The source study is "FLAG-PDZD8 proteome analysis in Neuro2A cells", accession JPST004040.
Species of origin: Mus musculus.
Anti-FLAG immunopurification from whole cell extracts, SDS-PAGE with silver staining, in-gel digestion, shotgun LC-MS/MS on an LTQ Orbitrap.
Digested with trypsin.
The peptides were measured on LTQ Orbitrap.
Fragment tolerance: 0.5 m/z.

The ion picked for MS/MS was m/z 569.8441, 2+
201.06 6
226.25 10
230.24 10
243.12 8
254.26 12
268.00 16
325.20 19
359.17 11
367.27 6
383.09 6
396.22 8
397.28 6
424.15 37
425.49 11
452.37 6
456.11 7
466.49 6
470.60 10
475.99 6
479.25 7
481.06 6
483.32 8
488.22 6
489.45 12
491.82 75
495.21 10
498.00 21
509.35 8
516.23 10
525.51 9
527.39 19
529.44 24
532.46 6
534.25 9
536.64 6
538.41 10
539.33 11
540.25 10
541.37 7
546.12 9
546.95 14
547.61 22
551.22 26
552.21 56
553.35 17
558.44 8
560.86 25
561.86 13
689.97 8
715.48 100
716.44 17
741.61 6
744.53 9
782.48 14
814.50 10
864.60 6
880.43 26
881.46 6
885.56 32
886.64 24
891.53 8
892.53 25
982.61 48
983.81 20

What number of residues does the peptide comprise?
Its length is 10 residues.

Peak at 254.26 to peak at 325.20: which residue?
The spacing comes out at 70.94. That corresponds to alanine (A), residue mass 71.04.

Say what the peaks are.
  489.45 y4
  715.48 y6 +PE
  814.50 y7 +V
  885.56 y8 +A
  982.61 y9 +P
  491.82 y9²⁺
  254.26 b2 +(cam)-VP
  325.20 b3 +A
  424.15 b4 +V
  864.60 b8
  226.25 a2
  396.22 a4
  560.86 precursor-H2O²⁺
  716.44 y6 isotope
  983.81 y9 isotope

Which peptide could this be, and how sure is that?
* (cam)-VPAVPETLKK (strong)

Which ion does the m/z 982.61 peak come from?
m/z 982.61 is due to y9, that is, the last 9 residues (PAVPETLKK), charge 1+.

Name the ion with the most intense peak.
m/z 715.48, ion y6, the last 6 residues (PETLKK), charge 1+.

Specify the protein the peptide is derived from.
Large ribosomal subunit protein uL30 (Rpl7, P14148), residues 33 to 42.